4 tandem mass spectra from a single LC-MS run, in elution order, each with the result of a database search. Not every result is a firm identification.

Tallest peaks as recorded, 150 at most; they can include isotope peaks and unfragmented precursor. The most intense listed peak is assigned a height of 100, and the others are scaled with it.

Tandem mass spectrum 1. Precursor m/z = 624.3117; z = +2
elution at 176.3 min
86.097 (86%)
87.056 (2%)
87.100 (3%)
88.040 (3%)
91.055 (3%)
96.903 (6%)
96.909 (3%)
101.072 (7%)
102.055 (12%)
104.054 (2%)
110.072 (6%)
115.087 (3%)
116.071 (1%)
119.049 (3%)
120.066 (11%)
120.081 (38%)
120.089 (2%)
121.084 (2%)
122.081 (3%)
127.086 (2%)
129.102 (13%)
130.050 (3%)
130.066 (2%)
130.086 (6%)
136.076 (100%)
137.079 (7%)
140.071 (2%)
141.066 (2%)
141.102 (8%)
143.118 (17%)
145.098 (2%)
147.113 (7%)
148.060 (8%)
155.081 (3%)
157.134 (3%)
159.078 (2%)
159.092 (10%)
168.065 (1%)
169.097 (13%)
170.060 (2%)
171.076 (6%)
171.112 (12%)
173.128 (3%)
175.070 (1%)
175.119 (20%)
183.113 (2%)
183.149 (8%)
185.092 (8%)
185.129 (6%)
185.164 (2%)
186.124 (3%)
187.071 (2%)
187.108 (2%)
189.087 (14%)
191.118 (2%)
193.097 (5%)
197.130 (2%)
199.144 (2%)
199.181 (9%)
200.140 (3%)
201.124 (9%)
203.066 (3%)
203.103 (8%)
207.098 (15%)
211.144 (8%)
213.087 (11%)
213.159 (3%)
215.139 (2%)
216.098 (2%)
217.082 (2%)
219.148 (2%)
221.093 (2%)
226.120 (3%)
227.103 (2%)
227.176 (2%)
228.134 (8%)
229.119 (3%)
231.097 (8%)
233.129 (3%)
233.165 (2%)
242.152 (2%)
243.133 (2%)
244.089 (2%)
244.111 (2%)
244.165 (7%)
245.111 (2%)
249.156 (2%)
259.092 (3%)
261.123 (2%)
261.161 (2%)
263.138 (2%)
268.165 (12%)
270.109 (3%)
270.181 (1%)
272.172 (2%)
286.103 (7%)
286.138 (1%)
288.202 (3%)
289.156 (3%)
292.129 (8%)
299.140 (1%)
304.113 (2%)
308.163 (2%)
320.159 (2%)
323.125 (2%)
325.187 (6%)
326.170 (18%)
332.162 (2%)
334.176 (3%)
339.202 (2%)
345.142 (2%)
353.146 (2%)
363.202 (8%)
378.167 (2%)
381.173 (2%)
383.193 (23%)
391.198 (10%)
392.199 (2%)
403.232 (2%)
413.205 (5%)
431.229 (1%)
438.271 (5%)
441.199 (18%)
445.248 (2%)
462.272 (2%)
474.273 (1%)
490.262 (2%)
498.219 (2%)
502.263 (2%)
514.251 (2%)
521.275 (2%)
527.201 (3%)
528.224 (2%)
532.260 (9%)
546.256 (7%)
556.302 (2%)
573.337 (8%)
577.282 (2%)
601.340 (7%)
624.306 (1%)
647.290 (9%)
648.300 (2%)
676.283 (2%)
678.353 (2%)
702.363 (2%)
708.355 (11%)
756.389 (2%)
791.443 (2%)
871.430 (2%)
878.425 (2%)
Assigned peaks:
120.07,y1 +T
207.10,y2 +S
532.26,y5 +PLD
647.29,y6 +D
171.11,b2 +GI
334.18,b3 +Y
431.23,b4 +P
502.26,b5 +A
601.34,b6 +V
102.06,y1-H2O
189.09,y2-H2O
304.11,y3-H2O
514.25,y5-H2O
143.12,a2
403.23,a4
474.27,a5
573.34,a6
268.17,internal PAV
286.14,internal AVD
326.17,internal DPL
332.16,internal YPA
383.19,internal PAVD
413.21,internal PLDS
441.20,internal DPLD
445.25,internal IYPA
86.10,immonium L/I
88.04,immonium D
136.08,immonium Y
87.10,immonium L/I iso1
137.08,immonium Y iso1
ID: GIYPAVDPLDST (70%)

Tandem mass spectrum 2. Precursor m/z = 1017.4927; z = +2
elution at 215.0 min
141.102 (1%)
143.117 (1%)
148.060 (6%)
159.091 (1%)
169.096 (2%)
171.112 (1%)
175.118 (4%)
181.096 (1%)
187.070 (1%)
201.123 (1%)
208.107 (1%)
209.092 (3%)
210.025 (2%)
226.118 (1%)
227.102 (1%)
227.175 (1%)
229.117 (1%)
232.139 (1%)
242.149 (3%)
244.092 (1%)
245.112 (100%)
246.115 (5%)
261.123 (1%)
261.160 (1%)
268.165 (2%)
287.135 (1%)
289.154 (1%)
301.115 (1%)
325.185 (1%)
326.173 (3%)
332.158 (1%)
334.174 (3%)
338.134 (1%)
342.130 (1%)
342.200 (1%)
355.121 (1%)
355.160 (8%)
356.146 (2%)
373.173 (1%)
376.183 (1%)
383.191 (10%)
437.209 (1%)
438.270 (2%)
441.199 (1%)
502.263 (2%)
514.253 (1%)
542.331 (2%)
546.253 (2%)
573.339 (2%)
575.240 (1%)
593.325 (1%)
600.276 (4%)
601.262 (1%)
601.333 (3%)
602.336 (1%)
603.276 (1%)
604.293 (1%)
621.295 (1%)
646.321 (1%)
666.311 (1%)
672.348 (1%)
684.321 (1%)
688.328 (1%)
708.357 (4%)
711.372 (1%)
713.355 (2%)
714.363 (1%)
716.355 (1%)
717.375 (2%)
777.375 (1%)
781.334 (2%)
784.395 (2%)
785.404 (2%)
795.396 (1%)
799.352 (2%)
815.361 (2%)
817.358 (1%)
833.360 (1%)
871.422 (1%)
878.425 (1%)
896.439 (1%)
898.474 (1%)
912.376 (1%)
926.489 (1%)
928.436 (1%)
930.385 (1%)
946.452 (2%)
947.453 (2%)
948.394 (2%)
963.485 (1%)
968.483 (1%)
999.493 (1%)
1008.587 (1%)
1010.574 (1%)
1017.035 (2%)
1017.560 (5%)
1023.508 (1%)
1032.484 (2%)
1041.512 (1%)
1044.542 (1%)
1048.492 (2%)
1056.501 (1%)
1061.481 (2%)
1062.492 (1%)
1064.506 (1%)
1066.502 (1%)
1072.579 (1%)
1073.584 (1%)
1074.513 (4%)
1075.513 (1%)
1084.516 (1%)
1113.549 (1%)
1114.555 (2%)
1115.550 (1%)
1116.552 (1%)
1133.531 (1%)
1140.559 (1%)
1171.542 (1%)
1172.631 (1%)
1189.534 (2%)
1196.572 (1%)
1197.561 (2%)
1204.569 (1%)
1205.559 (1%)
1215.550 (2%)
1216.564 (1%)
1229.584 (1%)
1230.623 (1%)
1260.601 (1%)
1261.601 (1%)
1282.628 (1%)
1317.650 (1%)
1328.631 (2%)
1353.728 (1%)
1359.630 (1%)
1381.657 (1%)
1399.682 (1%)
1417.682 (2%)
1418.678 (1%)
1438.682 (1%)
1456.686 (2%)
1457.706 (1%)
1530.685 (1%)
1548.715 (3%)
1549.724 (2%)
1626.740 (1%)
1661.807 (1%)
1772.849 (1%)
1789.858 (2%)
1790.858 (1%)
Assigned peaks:
148.06,y1 +E
245.11,y2 +P
373.17,y3 +Q
171.11,b2 +GI
334.17,b3 +Y
502.26,b5 +PA
601.33,b6 +V
716.36,b7 +D
926.49,b9 +PL
1041.51,b10 +D
1417.68,b14
1548.72,b15 +M
1661.81,b16 +L
1789.86,b17 +Q
227.10,y2-H2O
355.16,y3-H2O
356.15,y3-NH3
795.40,b8-H2O
1023.51,b10-H2O
1399.68,b14-H2O
1772.85,b17-NH3
143.12,a2
573.34,a6
141.10,internal PA-CO
169.10,internal PA
201.12,internal LD-CO
226.12,internal QP
229.12,internal LD
242.15,internal LQ
261.12,internal YP
268.17,internal PAV
332.16,internal YPA
383.19,internal PAVD
441.20,internal DPLD
593.33,internal PAVDPL
246.12,y2 iso1
602.34,b6 iso1
1418.68,b14 iso1
1549.72,b15 iso1
1790.86,b17 iso1
ID: GIYPAVDPLDSTSTMLQPE (90%)
Precursor mass error: +2.2 ppm; Share of listed intensity explained: 59%; Peptide ends: one end was not made by the enzyme; Residues whose order the peaks leave open: G1-I2, P4-A5, P8-L9, S11-T14

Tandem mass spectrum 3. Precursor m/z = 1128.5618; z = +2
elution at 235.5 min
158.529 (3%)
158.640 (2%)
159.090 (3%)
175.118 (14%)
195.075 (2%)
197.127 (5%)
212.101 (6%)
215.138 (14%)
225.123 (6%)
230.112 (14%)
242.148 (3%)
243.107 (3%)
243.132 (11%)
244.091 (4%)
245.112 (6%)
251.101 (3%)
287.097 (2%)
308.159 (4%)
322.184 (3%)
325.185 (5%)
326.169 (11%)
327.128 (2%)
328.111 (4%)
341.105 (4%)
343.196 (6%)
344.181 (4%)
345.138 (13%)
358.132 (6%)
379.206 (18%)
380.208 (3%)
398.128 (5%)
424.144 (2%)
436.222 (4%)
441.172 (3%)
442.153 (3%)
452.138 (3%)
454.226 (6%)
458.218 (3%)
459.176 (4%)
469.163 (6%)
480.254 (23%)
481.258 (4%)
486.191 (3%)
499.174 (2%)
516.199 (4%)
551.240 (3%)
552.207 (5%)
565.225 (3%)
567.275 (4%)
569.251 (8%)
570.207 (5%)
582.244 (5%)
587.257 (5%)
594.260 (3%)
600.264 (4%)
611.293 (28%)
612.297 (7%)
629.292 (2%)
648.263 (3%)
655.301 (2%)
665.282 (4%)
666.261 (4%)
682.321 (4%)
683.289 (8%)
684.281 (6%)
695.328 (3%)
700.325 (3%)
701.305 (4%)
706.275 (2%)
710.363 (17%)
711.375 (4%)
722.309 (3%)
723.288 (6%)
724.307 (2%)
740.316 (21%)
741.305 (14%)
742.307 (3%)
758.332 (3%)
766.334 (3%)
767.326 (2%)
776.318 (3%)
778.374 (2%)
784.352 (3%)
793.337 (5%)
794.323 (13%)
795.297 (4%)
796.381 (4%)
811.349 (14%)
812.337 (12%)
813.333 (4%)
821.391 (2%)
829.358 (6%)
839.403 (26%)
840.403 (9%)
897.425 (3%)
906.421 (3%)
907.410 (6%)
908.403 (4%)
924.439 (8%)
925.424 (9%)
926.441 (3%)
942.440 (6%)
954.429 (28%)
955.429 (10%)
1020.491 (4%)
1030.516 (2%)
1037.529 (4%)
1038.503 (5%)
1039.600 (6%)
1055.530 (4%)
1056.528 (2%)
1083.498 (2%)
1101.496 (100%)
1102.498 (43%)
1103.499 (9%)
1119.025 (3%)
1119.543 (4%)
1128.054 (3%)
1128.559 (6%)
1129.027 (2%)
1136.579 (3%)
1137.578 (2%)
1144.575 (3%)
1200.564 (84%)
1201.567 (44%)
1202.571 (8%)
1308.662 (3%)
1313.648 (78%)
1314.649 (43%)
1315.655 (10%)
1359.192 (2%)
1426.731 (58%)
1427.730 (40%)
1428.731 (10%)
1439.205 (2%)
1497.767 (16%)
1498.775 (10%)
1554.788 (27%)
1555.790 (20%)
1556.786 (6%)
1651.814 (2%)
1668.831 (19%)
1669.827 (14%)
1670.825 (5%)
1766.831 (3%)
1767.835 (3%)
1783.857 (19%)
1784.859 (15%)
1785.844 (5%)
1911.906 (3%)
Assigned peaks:
175.12,y1 +R
322.18,y2 +F
379.21,y3 +G
480.25,y4 +T
611.29,y5 +M
710.36,y6 +V
839.40,y7 +E
954.43,y8 +D
1101.50,y9 +F
1200.56,y10 +V
1313.65,y11 +L
1426.73,y12 +L
1497.77,y13 +A
1554.79,y14 +G
1668.83,y15 +N
1783.86,y16 +D
243.13,b2 +EI
344.18,b3 +T
821.39,y7-H2O
1651.81,y15-NH3
1766.83,y16-NH3
225.12,b2-H2O
326.17,b3-H2O
215.14,a2
1119.54,precursor-NH3++
242.15,internal GAL
243.11,internal NGA
287.10,internal DNG
358.13,internal DNGA
380.21,y3 iso1
481.26,y4 iso1
612.30,y5 iso1
840.40,y7 iso1
955.43,y8 iso1
1102.50,y9 iso1
1103.50,y9 iso2
1201.57,y10 iso1
1202.57,y10 iso2
1314.65,y11 iso1
1315.66,y11 iso2
1427.73,y12 iso1
1428.73,y12 iso2
1498.78,y13 iso1
1555.79,y14 iso1
1556.79,y14 iso2
1669.83,y15 iso1
1670.83,y15 iso2
1767.84,y16-NH3 iso1
1784.86,y16 iso1
ID: EITKDNGALLVFDEVMTGFR picked at isotope +1 (60%) or EITKDN[+0.9840]GALLVFDEVMTGFR (30%)
Deamidation and a 13C precursor both add about 1 Da.

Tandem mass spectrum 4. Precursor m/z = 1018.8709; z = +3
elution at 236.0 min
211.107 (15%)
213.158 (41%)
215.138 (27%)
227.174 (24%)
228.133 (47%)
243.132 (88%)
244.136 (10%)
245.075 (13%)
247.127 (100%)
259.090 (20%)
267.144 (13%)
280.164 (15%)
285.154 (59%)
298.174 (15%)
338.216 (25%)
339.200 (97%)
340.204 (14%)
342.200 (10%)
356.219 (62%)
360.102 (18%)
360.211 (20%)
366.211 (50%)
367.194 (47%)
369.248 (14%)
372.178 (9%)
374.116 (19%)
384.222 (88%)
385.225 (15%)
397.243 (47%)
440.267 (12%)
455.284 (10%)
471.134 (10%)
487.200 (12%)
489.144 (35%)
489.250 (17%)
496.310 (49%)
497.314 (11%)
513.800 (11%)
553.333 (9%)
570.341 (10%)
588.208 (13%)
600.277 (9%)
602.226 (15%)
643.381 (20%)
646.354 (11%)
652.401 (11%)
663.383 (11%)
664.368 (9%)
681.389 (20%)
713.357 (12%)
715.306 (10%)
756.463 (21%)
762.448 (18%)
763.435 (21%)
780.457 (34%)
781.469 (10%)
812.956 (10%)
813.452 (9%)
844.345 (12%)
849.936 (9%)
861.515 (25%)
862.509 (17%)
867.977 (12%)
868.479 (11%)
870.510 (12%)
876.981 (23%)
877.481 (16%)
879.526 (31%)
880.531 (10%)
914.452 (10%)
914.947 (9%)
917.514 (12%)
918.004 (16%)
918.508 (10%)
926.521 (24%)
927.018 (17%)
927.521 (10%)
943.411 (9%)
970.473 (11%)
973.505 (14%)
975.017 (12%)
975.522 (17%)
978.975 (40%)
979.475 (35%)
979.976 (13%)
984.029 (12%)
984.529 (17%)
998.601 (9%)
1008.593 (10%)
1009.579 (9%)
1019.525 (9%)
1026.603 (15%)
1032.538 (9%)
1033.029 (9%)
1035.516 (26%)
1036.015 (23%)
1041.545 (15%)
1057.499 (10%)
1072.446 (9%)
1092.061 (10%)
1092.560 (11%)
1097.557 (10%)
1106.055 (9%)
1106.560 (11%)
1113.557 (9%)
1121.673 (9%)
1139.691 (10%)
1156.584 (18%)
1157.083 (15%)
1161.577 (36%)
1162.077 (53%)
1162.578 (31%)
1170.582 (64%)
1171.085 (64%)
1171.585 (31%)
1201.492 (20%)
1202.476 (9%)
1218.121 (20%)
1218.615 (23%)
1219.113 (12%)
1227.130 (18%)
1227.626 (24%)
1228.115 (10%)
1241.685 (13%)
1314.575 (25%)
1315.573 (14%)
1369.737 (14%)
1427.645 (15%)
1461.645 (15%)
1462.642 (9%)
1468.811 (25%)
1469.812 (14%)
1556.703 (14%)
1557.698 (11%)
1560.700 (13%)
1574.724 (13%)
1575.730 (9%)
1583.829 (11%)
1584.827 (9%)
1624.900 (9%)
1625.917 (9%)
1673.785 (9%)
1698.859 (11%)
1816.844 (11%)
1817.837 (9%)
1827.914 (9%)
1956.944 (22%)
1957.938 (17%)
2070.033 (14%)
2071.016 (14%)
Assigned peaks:
247.13,y2 +VE
360.21,y3 +L
489.25,y4 +E
973.51,y8
228.13,b2 +QV
285.15,b3 +G
384.22,b4 +V
681.39,b7 +PSL
780.46,b8 +V
879.53,b9 +V
1026.60,b10 +F
1624.90,b15
812.96,b15++
876.98,b16++ +Q
926.52,b17++ +V
984.03,b18++ +D
1041.55,b19++ +D
1106.06,b20++ +E
1170.58,b21++ +E
1227.13,b22++ +L
342.20,y3-H2O
211.11,b2-NH3
267.14,b3-H2O
366.21,b4-H2O
367.19,b4-NH3
663.38,b7-H2O
664.37,b7-NH3
762.45,b8-H2O
763.44,b8-NH3
861.52,b9-H2O
1121.67,b11-H2O
867.98,b16-H2O++
917.51,b17-H2O++
918.00,b17-NH3++
975.02,b18-H2O++
975.52,b18-NH3++
1032.54,b19-H2O++
1097.56,b20-NH3++
1161.58,b21-H2O++
1218.12,b22-H2O++
998.60,a10
213.16,internal LV
215.14,internal EL-CO
227.17,internal LL
243.13,internal EL
245.08,internal DE
259.09,internal EE
280.16,internal PSL-H2O
298.17,internal PSL
356.22,internal ELL
360.10,internal DDE
372.18,internal EEL
374.12,internal DEE
397.24,internal VPSL
455.28,internal LELV
487.20,internal DEEL
489.14,internal DDEE
496.31,internal PSLVV
643.38,internal PSLVVF
244.14,internal EL iso1
385.23,b4 iso1
497.31,internal PSLVV iso1
813.45,b15++ iso1
868.48,b16-H2O++ iso1
877.48,b16++ iso1
880.53,b9 iso1
918.51,b17-NH3++ iso1
927.02,b17++ iso1
927.52,b17++ iso2
984.53,b18++ iso1
1106.56,b20++ iso1
1162.08,b21-H2O++ iso1
1162.58,b21-H2O++ iso2
1171.09,b21++ iso1
1171.59,b21++ iso2
1218.62,b22-H2O++ iso1
1219.11,b22-H2O++ iso2
1227.63,b22++ iso1
1625.92,b15 iso1
ID: QVGVPSLVVFLNKQDQVDDEELLELVE (70%) or QVGVPSIVVFLNKQDQVDDEELLELVE (25%)
These differ only by I and L, which have the same mass.

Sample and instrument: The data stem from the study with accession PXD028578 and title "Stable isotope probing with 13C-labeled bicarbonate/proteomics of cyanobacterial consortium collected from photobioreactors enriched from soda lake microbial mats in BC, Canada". In terms of species, the sample is from Phormidium sp. OSCR. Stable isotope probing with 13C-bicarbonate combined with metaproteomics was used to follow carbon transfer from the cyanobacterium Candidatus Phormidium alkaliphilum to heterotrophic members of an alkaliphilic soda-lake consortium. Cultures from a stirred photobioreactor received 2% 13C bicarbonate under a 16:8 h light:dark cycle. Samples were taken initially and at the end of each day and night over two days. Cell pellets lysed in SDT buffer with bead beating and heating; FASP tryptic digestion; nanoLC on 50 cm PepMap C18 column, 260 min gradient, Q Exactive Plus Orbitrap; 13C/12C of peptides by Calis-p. Recorded for this sample: material: cell pellet; treatment: 13C-bicarbonate (2% 13C); setting: stirred photobioreactor, 16:8 h light:dark. Proteolysis: trypsin. For these spectra the fragmentation method was HCD.